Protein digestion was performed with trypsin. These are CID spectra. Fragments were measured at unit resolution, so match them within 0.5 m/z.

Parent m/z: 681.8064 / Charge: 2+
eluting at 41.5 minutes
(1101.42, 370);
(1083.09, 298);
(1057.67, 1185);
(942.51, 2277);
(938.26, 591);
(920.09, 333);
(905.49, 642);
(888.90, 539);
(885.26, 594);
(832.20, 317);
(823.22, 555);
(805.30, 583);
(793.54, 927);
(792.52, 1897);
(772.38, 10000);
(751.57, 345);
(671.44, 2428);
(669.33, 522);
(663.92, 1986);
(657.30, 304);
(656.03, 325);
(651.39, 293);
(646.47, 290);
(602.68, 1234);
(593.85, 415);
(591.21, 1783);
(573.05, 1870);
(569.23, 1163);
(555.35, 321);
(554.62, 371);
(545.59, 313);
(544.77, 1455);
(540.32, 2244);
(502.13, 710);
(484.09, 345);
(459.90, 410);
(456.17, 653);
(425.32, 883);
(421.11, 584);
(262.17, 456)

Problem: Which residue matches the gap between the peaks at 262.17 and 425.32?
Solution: Subtraction gives 163.15, which matches the residue mass of tyrosine (Y) (163.06).

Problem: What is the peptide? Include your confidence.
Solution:
  ASFDGITMDYSR, 0.99

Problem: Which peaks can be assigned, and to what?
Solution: 772.38 -> y6, 671.44 -> y5, 942.51 -> y8, 540.32 -> y4, 591.21 -> b6, 602.68 -> y10 2+, 1057.67 -> y9, 425.32 -> y3, 938.26 -> b9, 421.11 -> b4, 805.30 -> b8-H2O, 823.22 -> b8, 262.17 -> y2, 1101.42 -> b10, 646.47 -> y11 2+

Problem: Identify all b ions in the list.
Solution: b4, b6, b8, b9 and b10.

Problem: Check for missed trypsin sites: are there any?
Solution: None.

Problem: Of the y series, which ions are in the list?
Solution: y2, y3, y4, y5, y6, y8, y9, y10 and y11.